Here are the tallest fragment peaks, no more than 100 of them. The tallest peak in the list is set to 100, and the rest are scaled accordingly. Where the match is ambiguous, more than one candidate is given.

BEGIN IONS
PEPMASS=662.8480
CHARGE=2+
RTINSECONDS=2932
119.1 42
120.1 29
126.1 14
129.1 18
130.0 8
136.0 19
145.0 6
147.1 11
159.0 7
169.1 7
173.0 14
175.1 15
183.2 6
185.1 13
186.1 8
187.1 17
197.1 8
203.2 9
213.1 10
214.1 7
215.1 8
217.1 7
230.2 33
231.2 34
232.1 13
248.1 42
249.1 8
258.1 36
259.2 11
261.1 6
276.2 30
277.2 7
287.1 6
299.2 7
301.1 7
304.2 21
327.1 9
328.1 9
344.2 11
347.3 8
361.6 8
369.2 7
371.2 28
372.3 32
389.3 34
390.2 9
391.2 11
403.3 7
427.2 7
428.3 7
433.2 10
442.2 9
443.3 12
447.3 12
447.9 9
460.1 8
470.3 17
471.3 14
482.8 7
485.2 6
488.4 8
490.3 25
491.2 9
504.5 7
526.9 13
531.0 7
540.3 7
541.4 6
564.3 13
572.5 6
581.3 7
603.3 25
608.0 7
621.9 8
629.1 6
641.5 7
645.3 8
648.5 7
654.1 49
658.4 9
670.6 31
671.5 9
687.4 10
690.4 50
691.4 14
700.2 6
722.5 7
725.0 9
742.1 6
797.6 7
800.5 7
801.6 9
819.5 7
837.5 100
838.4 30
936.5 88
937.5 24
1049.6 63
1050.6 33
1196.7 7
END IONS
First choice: QFIVFSLGEER
Estimated confidence: 0.99
Lower-ranked matches: none close
Modifications: none
Chemical formula: C61H93N15O18
Share of listed intensity explained: 53%
From protein: CheW protein (Ccel_2026, B8I3M9)
Organism: Ruminiclostridium cellulolyticum
Peak assignments: y7 = 837.5, y8 = 936.5, y9 = 1049.6, y6 = 690.4, precursor-H2O 2+ = 654.1, a2 = 248.1, b2-H2O = 258.1, b3 = 389.3, y9 iso1 = 1050.6, b3-NH3 = 372.3, b2 = 276.2, y7 iso1 = 838.4, imm. F = 120.1, b3-H2O = 371.2, y4 = 490.3, y5 = 603.3, y8 iso1 = 937.5, y2 = 304.2, b4-H2O = 470.3, y1 = 175.1, y6 iso1 = 691.4, y3 = 433.2, b3 iso1 = 390.2, y4 iso1 = 491.2, b4 = 488.4, y7-H2O = 819.5, y10 = 1196.7, b6 = 722.5, y2-NH3 = 287.1

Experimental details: Digestion enzyme: trypsin. How were the spectra acquired? On LTQ Orbitrap Elite, using HCD. The fragment scans are low resolution (about ±0.5 m/z).